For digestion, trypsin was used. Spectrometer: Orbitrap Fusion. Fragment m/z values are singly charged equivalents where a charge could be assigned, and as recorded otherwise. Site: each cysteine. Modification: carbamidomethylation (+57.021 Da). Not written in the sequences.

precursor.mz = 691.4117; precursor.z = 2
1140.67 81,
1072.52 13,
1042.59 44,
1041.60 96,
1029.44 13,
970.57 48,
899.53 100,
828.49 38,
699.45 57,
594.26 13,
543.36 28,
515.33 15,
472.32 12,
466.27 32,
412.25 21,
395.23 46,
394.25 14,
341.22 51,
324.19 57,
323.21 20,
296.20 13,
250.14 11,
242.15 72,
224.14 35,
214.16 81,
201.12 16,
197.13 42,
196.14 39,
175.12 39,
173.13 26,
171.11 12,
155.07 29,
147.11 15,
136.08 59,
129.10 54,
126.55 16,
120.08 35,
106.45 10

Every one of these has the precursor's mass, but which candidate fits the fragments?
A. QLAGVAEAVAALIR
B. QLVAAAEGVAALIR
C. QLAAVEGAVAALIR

QLVAAAEGVAALIR, listed as B. b and y ions that find a matching peak: 5 for A, 12 for B and 6 for C.

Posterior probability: 0.99
Ions assigned:
171.11 internal VA
175.12 y1
214.16 a2
224.14 b2-H2O
242.15 b2
323.21 b3-H2O
324.19 b3-NH3
341.22 b3
394.25 b4-H2O
395.23 b4-NH3
412.25 b4
466.27 b5-NH3
472.32 y4
543.36 y5
699.45 y7
828.49 y8
899.53 y9
970.57 y10
1041.60 y11
1140.67 y12